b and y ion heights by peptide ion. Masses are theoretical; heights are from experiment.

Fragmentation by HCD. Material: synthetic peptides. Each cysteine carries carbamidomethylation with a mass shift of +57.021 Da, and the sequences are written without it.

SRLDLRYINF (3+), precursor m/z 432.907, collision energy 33
{166.09, 0.56} (y1); {244.14, 0.08} (b2); {357.22, 0.08} (b3); {371.22, 1.00} (b6^2+); {452.75, 0.38} (b7^2+); {472.25, 0.49} (b4); {509.30, 0.23} (b8^2+); {566.32, 0.55} (b9^2+); {585.34, 0.05} (b5)

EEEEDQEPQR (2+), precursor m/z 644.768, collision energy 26
{175.12, 0.10} (y1); {259.09, 0.24} (b2); {400.23, 1.00} (y3); {529.27, 0.36} (y4); {580.25, 0.05} (y9^2+); {657.33, 0.16} (y5); {772.36, 0.33} (y6); {889.31, 0.05} (b7); {901.40, 0.25} (y7); {1030.44, 0.26} (y8)

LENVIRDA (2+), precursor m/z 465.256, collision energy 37
{205.08, 0.02} (y2); {237.64, 0.01} (y4^2+); {243.13, 0.25} (b2); {357.18, 0.08} (b3); {361.18, 0.18} (y3); {456.25, 0.01} (b4); {474.27, 0.38} (y4); {573.34, 0.20} (y5); {687.38, 1.00} (y6); {816.42, 0.43} (y7)

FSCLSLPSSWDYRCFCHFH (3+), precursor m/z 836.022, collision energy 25
{156.08, 0.09} (y1); {235.11, 0.05} (b2); {303.15, 0.07} (y2); {395.14, 0.15} (b3); {440.20, 0.03} (y3); {508.22, 0.03} (b4); {532.22, 0.01} (y7^2+); {595.25, 0.03} (b5); {600.23, 0.01} (y4); {613.75, 0.06} (y8^2+);
{671.27, 0.01} (y9^2+); {708.34, 0.02} (b6); {764.31, 0.02} (y10^2+); {807.82, 0.03} (y11^2+); {851.34, 0.03} (y12^2+); {899.86, 1.00} (y13^2+); {907.33, 0.01} (y6); {956.41, 0.24} (y14^2+); {979.46, 0.02} (b9); {999.92, 0.57} (y15^2+);
{1056.46, 0.21} (y16^2+); {1102.46, 0.01} (b17^2+); {1136.48, 0.11} (y17^2+); {1180.00, 0.03} (y18^2+); {1226.50, 0.03} (y8)

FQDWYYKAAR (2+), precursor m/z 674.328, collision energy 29
{175.12, 0.10} (y1); {246.16, 0.06} (y2); {276.13, 0.38} (b2); {317.19, 0.14} (y3); {386.21, 0.01} (y6^2+); {391.16, 0.35} (b3); {445.29, 0.16} (y4); {479.25, 0.14} (y7^2+); {536.76, 0.16} (y8^2+); {577.24, 0.05} (b4);
{600.79, 0.17} (y9^2+); {608.35, 0.41} (y5); {740.30, 0.02} (b5); {771.41, 0.50} (y6); {957.49, 0.40} (y7); {1072.52, 1.00} (y8); {1102.50, 0.01} (b8); {1173.54, 0.01} (b9); {1200.58, 0.05} (y9)

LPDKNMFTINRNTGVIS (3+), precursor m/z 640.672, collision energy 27
{106.05, 0.09} (y1); {211.14, 0.02} (b2); {219.13, 0.16} (y2); {326.17, 0.04} (b3); {423.71, 0.01} (b7^2+); {454.27, 0.01} (b4); {474.24, 0.01} (b8^2+); {722.87, 0.01} (b12^2+); {773.40, 0.03} (b13^2+); {801.91, 0.29} (b14^2+);
{846.42, 0.02} (b7); {851.44, 1.00} (b15^2+); {860.46, 0.05} (y8); {907.98, 0.13} (b16^2+); {947.47, 0.01} (b8); {973.54, 0.01} (y9); {1060.55, 0.01} (b9)

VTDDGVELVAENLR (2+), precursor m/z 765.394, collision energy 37
{175.12, 0.22} (y1); {201.12, 0.19} (b2); {288.20, 0.07} (y2); {316.15, 0.03} (b3); {402.25, 0.21} (y3); {431.18, 0.04} (b4); {488.20, 0.14} (b5); {531.29, 0.13} (y4); {587.27, 0.02} (b6); {602.33, 0.58} (y5);
{701.39, 0.56} (y6); {716.31, 0.02} (b7); {814.48, 0.54} (y7); {829.39, 0.01} (b8); {943.52, 1.00} (y8); {1042.59, 0.14} (y9); {1099.61, 0.33} (y10); {1214.64, 0.16} (y11); {1329.66, 0.21} (y12); {1430.71, 0.05} (y13)

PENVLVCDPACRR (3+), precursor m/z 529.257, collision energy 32
{175.12, 0.11} (y1); {227.10, 0.17} (b2); {330.17, 1.00} (y5^2+); {341.15, 0.16} (b3); {387.69, 0.01} (y6^2+); {440.21, 0.08} (b4); {467.70, 0.05} (y7^2+); {517.24, 0.13} (y8^2+); {553.30, 0.04} (b5); {573.78, 0.29} (y9^2+);
{623.31, 0.16} (y10^2+); {652.37, 0.02} (b6); {659.34, 0.19} (y5); {680.33, 0.64} (y11^2+); {744.86, 0.47} (y12^2+); {774.37, 0.01} (y6); {927.42, 0.02} (b8); {934.40, 0.02} (y7)

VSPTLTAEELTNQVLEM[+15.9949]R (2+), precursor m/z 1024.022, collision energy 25
{175.12, 0.07} (y1); {187.11, 0.01} (b2); {322.15, 0.14} (y2); {385.21, 0.05} (b4); {451.20, 0.34} (y3); {498.29, 0.12} (b5); {564.28, 0.35} (y4); {599.34, 0.11} (b6); {663.35, 0.15} (y5); {670.38, 0.10} (b7);
{775.38, 0.01} (y13^2+); {791.41, 0.11} (y6); {799.42, 0.12} (b8); {831.92, 0.03} (y14^2+); {905.45, 0.23} (y7); {928.46, 0.14} (b9); {930.97, 1.00} (y16^2+); {974.49, 0.07} (y17^2+); {1006.50, 0.48} (y8); {1041.55, 0.15} (b10);
{1119.58, 0.23} (y9); {1142.59, 0.06} (b11); {1248.63, 0.21} (y10); {1256.64, 0.03} (b12); {1377.67, 0.27} (y11); {1384.70, 0.09} (b13); {1448.70, 0.22} (y12); {1483.76, 0.12} (b14); {1549.75, 0.27} (y13); {1596.85, 0.07} (b15);
{1662.84, 0.04} (y14); {1725.89, 0.02} (b16); {1763.88, 0.01} (y15); {1860.94, 0.01} (y16)

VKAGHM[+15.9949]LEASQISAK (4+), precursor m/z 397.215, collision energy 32
{147.11, 0.71} (y1); {209.64, 0.02} (y4^2+); {218.15, 0.34} (y2); {228.17, 0.10} (b2); {247.15, 0.03} (b5^2+); {273.67, 0.02} (y5^2+); {294.82, 0.02} (b8^3+); {305.18, 1.00} (y3); {320.67, 0.07} (b6^2+); {377.21, 0.14} (b7^2+);
{418.27, 0.49} (y4); {441.73, 0.27} (b8^2+); {477.25, 0.26} (b9^2+); {493.29, 0.07} (b5); {520.76, 0.12} (b10^2+); {546.32, 0.11} (y5); {584.79, 0.02} (b11^2+); {633.36, 0.02} (y6); {640.32, 0.05} (b6); {641.33, 0.02} (b12^2+);
{753.41, 0.04} (b7); {882.45, 0.09} (b8); {953.49, 0.03} (b9)

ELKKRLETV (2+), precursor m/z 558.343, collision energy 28
{118.09, 0.10} (y1); {219.13, 0.35} (y2); {243.13, 0.11} (b2); {437.28, 0.96} (y7^2+); {449.28, 0.45} (b7^2+); {493.82, 0.88} (y8^2+); {499.80, 1.00} (b8^2+); {617.36, 0.39} (y5); {655.42, 0.11} (b5); {745.46, 0.94} (y6);
{768.51, 0.08} (b6); {873.55, 0.63} (y7); {897.55, 0.18} (b7)

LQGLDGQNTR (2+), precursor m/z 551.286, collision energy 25
{175.12, 0.01} (y1); {242.15, 0.50} (b2); {276.17, 0.02} (y2); {299.17, 0.13} (b3); {345.66, 0.01} (y6^2+); {390.21, 0.03} (y3); {402.20, 0.01} (y7^2+); {412.26, 0.04} (b4); {430.71, 0.01} (y8^2+); {494.74, 0.18} (y9^2+);
{518.27, 0.02} (y4); {527.28, 0.04} (b5); {575.29, 0.17} (y5); {584.30, 0.01} (b6); {690.32, 0.27} (y6); {712.36, 0.01} (b7); {803.40, 0.06} (y7); {826.41, 0.01} (b8); {860.42, 1.00} (y8); {927.45, 0.01} (b9);
{988.48, 0.02} (y9)

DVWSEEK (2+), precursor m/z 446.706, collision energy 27
{147.11, 1.00} (y1); {215.10, 0.49} (b2); {276.16, 0.34} (y2); {389.19, 0.23} (y6^2+)